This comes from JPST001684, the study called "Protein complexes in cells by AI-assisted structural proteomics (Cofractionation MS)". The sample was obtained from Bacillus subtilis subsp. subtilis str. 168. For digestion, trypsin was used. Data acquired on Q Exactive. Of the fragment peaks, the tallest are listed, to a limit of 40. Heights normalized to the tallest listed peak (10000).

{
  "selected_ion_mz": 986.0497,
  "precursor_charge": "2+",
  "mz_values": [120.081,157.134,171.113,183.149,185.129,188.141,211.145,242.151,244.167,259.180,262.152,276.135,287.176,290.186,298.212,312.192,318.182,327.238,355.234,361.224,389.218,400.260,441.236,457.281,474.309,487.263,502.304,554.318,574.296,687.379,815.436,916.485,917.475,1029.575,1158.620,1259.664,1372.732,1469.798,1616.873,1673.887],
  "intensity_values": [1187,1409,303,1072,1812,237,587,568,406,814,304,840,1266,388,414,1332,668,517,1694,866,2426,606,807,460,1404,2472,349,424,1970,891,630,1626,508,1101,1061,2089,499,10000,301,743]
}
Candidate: AILGFPITEITQLSPGASR
Estimated probability: 99%
PTMs: none; Calculated monoisotopic mass: 1970.0837 Da; Precursor error: +0.6 ppm; Share of listed intensity explained: 81%; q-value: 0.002; Source protein: Formate-dependent phosphoribosylglycinamide formyltransferase (purT, P39771); Order not fixed by the main ion series: A1-I2, P15-A17, S18-R19
Fragment ions: F immonium = 120.081 | a2 = 157.134 | internal LG = 171.113 | internal PI-CO = 183.149 | b2 = 185.129 | internal PI = 211.145 | internal QL = 242.151 | y2 = 262.152 | b3 = 298.212 | internal PIT = 312.192 | internal LGF = 318.182 | a4 = 327.238 | b4 = 355.234 | internal PITE = 441.236 | a5 = 474.309 | y5 = 487.263 | b5 = 502.304 | internal PITEI = 554.318 | y6 = 574.296 | y7 = 687.379 | y8 = 815.436 | y9 = 916.485 | y10 = 1029.575 | y11 = 1158.620 | y12 = 1259.664 | y13 = 1372.732 | y14 = 1469.798 | y15 = 1616.873 | y16 = 1673.887